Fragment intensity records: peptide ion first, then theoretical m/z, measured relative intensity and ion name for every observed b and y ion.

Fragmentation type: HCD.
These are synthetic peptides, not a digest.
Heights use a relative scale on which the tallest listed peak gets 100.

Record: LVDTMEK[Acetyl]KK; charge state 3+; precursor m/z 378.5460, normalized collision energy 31
{147.113, 21.0} y1
{213.160, 16.0} b2
{223.160, 5.0} y3++
{275.208, 36.0} y2
{328.187, 2.0} b3
{353.202, 47.0} y5++
{403.726, 78.0} y6++
{429.234, 3.0} b4
{430.215, 1.0} b7++
{445.313, 66.0} y3
{461.239, 79.0} y7++
{510.773, 21.0} y8++
{574.356, 100.0} y4
{705.396, 94.0} y5
{806.444, 42.0} y6
{921.471, 39.0} y7

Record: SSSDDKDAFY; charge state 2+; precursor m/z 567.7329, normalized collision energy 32
{175.071, 32.0} b2
{182.081, 100.0} y1
{329.150, 16.0} y2
{377.130, 2.0} b4
{492.157, 6.0} b5
{515.214, 2.0} y4
{620.252, 6.0} b6
{643.309, 7.0} y5
{735.279, 17.0} b7
{758.336, 8.0} y6
{806.316, 41.0} b8
{873.362, 7.0} y7
{953.385, 15.0} b9
{960.395, 18.0} y8

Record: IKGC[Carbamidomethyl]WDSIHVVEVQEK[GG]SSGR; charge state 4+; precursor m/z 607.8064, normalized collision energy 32
{175.119, 10.0} y1
{232.140, 6.0} y2
{242.186, 14.0} b2
{319.172, 22.0} y3
{324.675, 11.0} y5++
{406.204, 100.0} y4
{490.255, 6.0} y12+++
{502.760, 10.0} y8++
{549.263, 27.0} b9++
{551.280, 13.0} b14+++
{598.798, 32.0} b10++
{616.815, 7.0} y10++
{648.342, 62.0} y5
{657.329, 6.0} y16+++
{666.349, 6.0} y11++
{710.673, 7.0} y17+++
{712.853, 68.0} b12++
{729.680, 9.0} y18+++
{734.879, 10.0} y12++
{760.345, 12.0} b6
{762.387, 28.0} b13++
{777.385, 49.0} y6
{826.417, 15.0} b14++
{834.937, 6.0} y14++
{847.377, 12.0} b7
{890.938, 15.0} b15++
{892.450, 9.0} y15++
{905.444, 22.0} y7
{960.461, 14.0} b8
{985.490, 19.0} y16++
{1004.512, 11.0} y8
{1133.555, 13.0} y9
{1232.623, 12.0} y10
{1295.656, 5.0} b11

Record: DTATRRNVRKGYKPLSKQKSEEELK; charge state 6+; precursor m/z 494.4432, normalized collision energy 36
{147.113, 43.0} y1
{217.082, 15.0} b2
{260.197, 42.0} y2
{351.188, 3.0} b6++
{357.532, 4.0} b9+++
{367.682, 2.0} y6++
{373.540, 1.0} y9+++
{389.239, 7.0} y3
{402.551, 4.0} y10+++
{408.210, 2.0} b7++
{419.237, 2.0} b11+++
{431.729, 2.0} y7++
{472.596, 20.0} y12+++
{473.592, 7.0} b12+++
{495.759, 2.0} y8++
{515.294, 4.0} y13+++
{516.290, 100.0} b13+++
{518.282, 21.0} y4
{535.794, 2.0} b9++
{548.641, 7.0} b14+++
{559.806, 10.0} y9++
{586.336, 22.0} b15+++
{603.322, 30.0} y10++
{615.346, 18.0} b16+++
{628.353, 2.0} b11++
{631.354, 3.0} y16+++
{647.325, 10.0} y5
{658.045, 6.0} b17+++
{659.864, 6.0} y11++
{700.731, 7.0} b18+++
{708.391, 4.0} y12++
{709.884, 3.0} b12++
{734.357, 16.0} y6
{743.429, 3.0} b19+++
{773.932, 6.0} b13++
{815.454, 2.0} b21+++
{862.452, 6.0} y7
{990.510, 3.0} y8

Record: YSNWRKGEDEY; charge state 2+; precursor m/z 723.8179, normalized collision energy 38
{182.081, 100.0} y1
{251.103, 58.0} b2
{311.124, 4.0} y2
{365.146, 22.0} b3
{446.725, 9.0} b7++
{511.246, 19.0} b8++
{541.749, 9.0} y8++
{551.225, 13.0} b4
{568.760, 58.0} b9++
{598.770, 15.0} y9++
{633.281, 24.0} b10++
{642.286, 58.0} y10++
{707.326, 34.0} b5
{740.310, 32.0} y6
{835.421, 32.0} b6
{892.442, 11.0} b7
{896.411, 53.0} y7
{1021.485, 29.0} b8
{1082.490, 48.0} y8
{1136.512, 59.0} b9
{1196.533, 59.0} y9
{1265.555, 23.0} b10
{1283.565, 63.0} y10

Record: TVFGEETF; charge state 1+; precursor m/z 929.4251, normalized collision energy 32
{166.086, 40.3} y1
{201.123, 100.0} b2
{267.134, 69.3} y2
{348.192, 25.8} b3
{405.213, 29.0} b4
{534.256, 22.6} b5
{663.298, 11.3} b6
{729.309, 11.3} y6

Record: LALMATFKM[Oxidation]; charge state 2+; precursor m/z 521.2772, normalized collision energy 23
{166.053, 23.3} y1
{185.128, 68.3} b2
{294.148, 11.7} y2
{298.213, 61.7} b3
{372.675, 1.7} y6++
{429.217, 53.3} y7++
{441.217, 16.7} y3
{464.735, 5.0} y8++
{500.290, 11.7} b5
{542.264, 40.0} y4
{601.338, 5.0} b6
{613.301, 100.0} y5
{744.342, 93.3} y6
{748.406, 5.0} b7
{857.426, 90.0} y7
{876.501, 11.7} b8
{928.463, 23.3} y8

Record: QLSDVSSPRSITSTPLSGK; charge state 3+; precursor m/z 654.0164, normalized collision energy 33
{147.113, 20.0} y1
{204.134, 24.0} y2
{242.150, 13.0} b2
{291.166, 38.0} y3
{329.182, 3.0} b3
{485.751, 2.0} b9++
{501.303, 38.0} y5
{543.277, 2.0} b5
{602.351, 3.0} y6
{622.354, 20.0} y12++
{665.870, 22.0} y13++
{689.383, 8.0} y7
{709.386, 100.0} y14++
{758.920, 45.0} y15++
{790.430, 9.0} y8
{816.434, 24.0} y16++
{859.950, 84.0} y17++
{916.492, 8.0} y18++
{970.495, 2.0} b9

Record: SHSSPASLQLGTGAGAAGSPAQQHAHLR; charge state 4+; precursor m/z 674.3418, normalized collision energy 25
{175.119, 3.0} y1
{225.098, 11.0} b2
{288.203, 2.0} y2
{312.130, 3.0} b3
{327.646, 3.0} b7++
{382.204, 2.0} y10+++
{384.188, 19.0} b8++
{399.162, 5.0} b4
{425.262, 4.0} y3
{448.217, 24.0} b9++
{491.255, 1.0} y15+++
{496.299, 3.0} y4
{504.759, 19.0} b10++
{510.262, 2.0} y16+++
{529.286, 16.0} y9++
{533.270, 12.0} b11++
{543.945, 5.0} y17+++
{562.952, 3.0} y18+++
{567.252, 6.0} b6
{572.802, 8.0} y10++
{583.794, 11.0} b12++
{600.647, 7.0} y19+++
{601.313, 53.0} y11++
{612.304, 8.0} b13++
{633.358, 3.0} y5
{636.831, 42.0} y12++
{643.333, 3.0} y20+++
{647.823, 11.0} b14++
{654.284, 22.0} b7
{672.350, 27.0} y13++
{676.334, 7.0} b15++
{700.861, 100.0} y14++
{711.852, 6.0} b16++
{736.379, 31.0} y15++
{747.371, 4.0} b17++
{761.417, 2.0} y6
{764.890, 63.0} y16++
{766.068, 2.0} y24+++
{767.368, 16.0} b8
{815.414, 32.0} y17++
{843.925, 87.0} y18++
{889.475, 1.0} y7
{895.427, 41.0} b9
{900.467, 27.0} y19++
{964.496, 3.0} y20++
{1008.511, 8.0} b10
{1057.565, 7.0} y9
{1065.532, 5.0} b11
{1144.597, 1.0} y10
{1201.619, 2.0} y11
{1272.656, 1.0} y12

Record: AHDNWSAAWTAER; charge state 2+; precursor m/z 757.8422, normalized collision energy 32
{175.119, 31.0} y1
{209.103, 100.0} b2
{304.162, 3.0} y2
{324.130, 33.0} b3
{375.199, 7.0} y3
{438.173, 19.0} b4
{476.246, 16.0} y4
{624.253, 11.0} b5
{662.326, 19.0} y5
{711.284, 4.0} b6
{722.324, 33.0} y12++
{733.363, 24.0} y6
{782.322, 5.0} b7
{804.400, 31.0} y7
{853.359, 7.0} b8
{891.432, 80.0} y8
{1039.438, 2.0} b9
{1077.511, 32.0} y9
{1140.486, 2.0} b10
{1191.554, 51.0} y10
{1306.581, 89.0} y11

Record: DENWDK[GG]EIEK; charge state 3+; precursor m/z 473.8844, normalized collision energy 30
{147.113, 100.0} y1
{245.077, 98.0} b2
{276.155, 57.0} y2
{359.120, 30.0} b3
{380.714, 15.0} y5++
{389.239, 73.0} y3
{438.227, 25.0} y6++
{518.282, 82.0} y4
{531.267, 93.0} y7++
{545.199, 9.0} b4
{588.288, 18.0} y8++
{760.420, 37.0} y5
{875.447, 78.0} y6
{1061.526, 8.0} y7